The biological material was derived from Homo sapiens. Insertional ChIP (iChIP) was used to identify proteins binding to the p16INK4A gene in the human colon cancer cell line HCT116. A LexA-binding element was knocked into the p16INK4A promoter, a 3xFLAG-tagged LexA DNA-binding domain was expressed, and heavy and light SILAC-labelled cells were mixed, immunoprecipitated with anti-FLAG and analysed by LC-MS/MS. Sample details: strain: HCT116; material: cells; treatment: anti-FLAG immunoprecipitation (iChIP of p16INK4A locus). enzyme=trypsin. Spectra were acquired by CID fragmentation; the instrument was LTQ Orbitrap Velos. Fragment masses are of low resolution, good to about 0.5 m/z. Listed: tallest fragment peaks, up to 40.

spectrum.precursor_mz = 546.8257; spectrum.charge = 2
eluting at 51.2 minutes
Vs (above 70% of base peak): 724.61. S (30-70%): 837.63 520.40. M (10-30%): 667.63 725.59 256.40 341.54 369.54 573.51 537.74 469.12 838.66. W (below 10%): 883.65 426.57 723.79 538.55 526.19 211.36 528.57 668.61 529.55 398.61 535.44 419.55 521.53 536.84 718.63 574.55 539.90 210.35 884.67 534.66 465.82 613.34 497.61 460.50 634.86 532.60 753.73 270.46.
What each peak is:
  210.35 y2
  256.40 b3
  341.54 a4
  369.54 b4
  419.55 y8^2+
  426.57 b5
  469.12 y9^2+
  497.61 y10^2+
  520.40 y5
  521.53 y5 13C
  537.74 p-H2O^2+
  573.51 b6
  574.55 b6 13C
  667.63 y6
  668.61 y6 13C
  724.61 y7
  725.59 y7 13C
  837.63 y8
  838.66 y8 13C
  883.65 b9
  884.67 b9 13C
Top candidate: VGVIGFPNVGK(+6)
Posterior probability: 99%
Modifications: a heavy SILAC label on K11
Molecular formula: C45[13C]6H83N13O13
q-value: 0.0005
Taxon: Homo sapiens
Residues whose order the peaks leave open: P7-V9, G10-K11